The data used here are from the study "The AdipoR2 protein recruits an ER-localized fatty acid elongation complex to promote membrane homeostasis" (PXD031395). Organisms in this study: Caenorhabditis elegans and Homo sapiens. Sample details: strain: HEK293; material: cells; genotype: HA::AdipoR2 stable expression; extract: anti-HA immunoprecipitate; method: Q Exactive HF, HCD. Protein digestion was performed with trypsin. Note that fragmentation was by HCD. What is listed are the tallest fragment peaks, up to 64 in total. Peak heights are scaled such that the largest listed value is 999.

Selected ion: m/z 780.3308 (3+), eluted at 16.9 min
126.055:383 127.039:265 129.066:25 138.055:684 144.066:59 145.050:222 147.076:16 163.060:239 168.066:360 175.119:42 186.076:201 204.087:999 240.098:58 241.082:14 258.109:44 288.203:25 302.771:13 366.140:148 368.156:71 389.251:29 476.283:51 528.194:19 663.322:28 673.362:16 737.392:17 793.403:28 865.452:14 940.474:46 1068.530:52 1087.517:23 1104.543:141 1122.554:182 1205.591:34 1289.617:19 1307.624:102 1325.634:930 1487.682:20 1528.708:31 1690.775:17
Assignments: HexNAc fragment oxonium 138.055 | HexNAc fragment oxonium 144.066 | HexNAc-2H2O oxonium 168.066 | y1+ 175.119 | HexNAc-H2O oxonium 186.076 | HexNAc oxonium 204.087 | b2-H2O+ 240.098 | b2-NH3+ 241.082 | b2+ 258.109 | y2+ 288.203 | HexHexNAc oxonium 366.140 | b3-H2O+ 368.156 | y3+ 389.251 | y4+ 476.283 | Hex2HexNAc oxonium 528.194 | Y1++ 663.322 | y6+ 737.392 | y7+ 865.452 | Y0+ 1122.554 | Y1+ 1325.634 | Y2+ 1528.708 | Y3+ 1690.775
Interpretation: EQQFN(HexNAc2Hex5)STIR (fairly confident, 90%)
Modifications: an N-glycan of composition HexNAc2Hex5 on N5
Calculated monoisotopic mass: 2337.9694 Da
Error: +0.5 ppm